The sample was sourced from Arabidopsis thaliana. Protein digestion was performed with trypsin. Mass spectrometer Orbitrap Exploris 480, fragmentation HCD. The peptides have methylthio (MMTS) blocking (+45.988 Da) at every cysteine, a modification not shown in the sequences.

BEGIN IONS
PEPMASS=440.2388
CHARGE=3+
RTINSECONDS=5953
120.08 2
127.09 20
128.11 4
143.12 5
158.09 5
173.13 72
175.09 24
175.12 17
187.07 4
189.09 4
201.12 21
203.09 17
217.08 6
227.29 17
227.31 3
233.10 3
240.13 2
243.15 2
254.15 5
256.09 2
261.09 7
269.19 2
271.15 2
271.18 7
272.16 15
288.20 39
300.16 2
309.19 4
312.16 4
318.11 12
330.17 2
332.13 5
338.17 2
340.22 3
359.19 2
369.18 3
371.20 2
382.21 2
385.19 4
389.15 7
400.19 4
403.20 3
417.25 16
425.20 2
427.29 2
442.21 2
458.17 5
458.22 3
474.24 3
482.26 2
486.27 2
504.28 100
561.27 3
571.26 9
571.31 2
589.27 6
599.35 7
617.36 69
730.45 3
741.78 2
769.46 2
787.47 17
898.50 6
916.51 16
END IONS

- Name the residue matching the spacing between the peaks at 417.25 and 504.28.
  The gap is 87.03, which matches serine (S), residue mass 87.03.

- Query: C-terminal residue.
  It is arginine (R).

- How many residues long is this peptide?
  12 residues.

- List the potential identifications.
  SIAMEGILSELR
Posterior probability: 0.99

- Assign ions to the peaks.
  y4 = 504.28; a2 = 173.13; y5 = 617.36; y2 = 288.20; internal-AM-CO = 175.09; b2 = 201.12; y7 = 787.47; internal-AM = 203.09; y1 = 175.12; y8 = 916.51; y3 = 417.25; b3 = 272.16; internal-MEG = 318.11; b6-H2O = 571.26; y5-H2O = 599.35; internal-AMEG = 389.15; y2-NH3 = 271.18; internal-ME = 261.09; y8-H2O = 898.50; b6 = 589.27; internal-SE = 217.08; b3-H2O = 254.15; y1-NH3 = 158.09; internal-AME = 332.13; internal-EG = 187.07; internal-LSE-H2O = 312.16; b4-H2O = 385.19; internal-SE-CO = 189.09; y5^2+ = 309.19; a6 = 561.27; b4 = 403.20; y6 = 730.45; internal-ME-CO = 233.10; y7-H2O = 769.46; internal-LSE = 330.17; internal-EGI = 300.16; y4-H2O = 486.27

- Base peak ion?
  The peak at m/z 504.28 comes from y4, that is, the last 4 residues (SELR), charge 1+.

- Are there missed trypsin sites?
  None were missed.

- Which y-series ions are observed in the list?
  y1, y2, y3, y4, y5, y6, y7 and y8.

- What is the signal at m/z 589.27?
  m/z 589.27 is b6: the first 6 residues (SIAMEG), charge 1+.